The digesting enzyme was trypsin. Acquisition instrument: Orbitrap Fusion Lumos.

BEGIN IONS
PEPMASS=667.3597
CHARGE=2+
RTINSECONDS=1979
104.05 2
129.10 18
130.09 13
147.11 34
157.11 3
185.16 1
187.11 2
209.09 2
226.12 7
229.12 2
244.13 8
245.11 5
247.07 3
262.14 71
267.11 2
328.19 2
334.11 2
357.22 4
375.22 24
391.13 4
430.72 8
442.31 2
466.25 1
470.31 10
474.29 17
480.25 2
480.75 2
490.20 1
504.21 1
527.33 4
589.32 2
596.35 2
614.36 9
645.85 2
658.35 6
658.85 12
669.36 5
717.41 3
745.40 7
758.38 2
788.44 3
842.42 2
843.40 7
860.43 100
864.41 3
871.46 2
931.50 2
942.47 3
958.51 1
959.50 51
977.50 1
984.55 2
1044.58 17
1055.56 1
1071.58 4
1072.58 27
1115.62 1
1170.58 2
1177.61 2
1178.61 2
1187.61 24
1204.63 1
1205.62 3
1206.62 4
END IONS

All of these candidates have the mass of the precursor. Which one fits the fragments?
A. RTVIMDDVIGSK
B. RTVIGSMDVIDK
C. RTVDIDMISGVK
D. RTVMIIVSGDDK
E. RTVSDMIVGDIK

B. Matches (b and y ions) = 8 for A, 19 for B, 6 for C, 8 for D and 9 for E.

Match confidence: 99%
Matched peaks: immonium M = 104.05; y1-H2O = 129.10; y1-NH3 = 130.09; y1 = 147.11; int(ID) = 229.12; y2-H2O = 244.13; y2-NH3 = 245.11; int(MD) = 247.07; y2 = 262.14; int(DVI) = 328.19; int(SMD) = 334.11; b3 = 357.22; y3 = 375.22; int(GSMD) = 391.13; b8^2 = 430.72; a4 = 442.31; b4 = 470.31; y4 = 474.29; b9^2 = 480.25; b9^2 13C = 480.75; b5 = 527.33; y5 = 589.32; b6-H2O = 596.35; b6 = 614.36; precursor-H2O^2 = 658.35; precursor-NH3^2 = 658.85; a7 = 717.41; b7 = 745.40; b8-H2O = 842.42; b8-NH3 = 843.40; b8 = 860.43; y8 = 864.41; a9 = 931.50; b9-NH3 = 942.47; b9 = 959.50; y9 = 977.50; a10 = 1044.58; b10-NH3 = 1055.56; b10 = 1072.58; b11-NH3 = 1170.58; y11 = 1177.61; y11 13C = 1178.61; b11 = 1187.61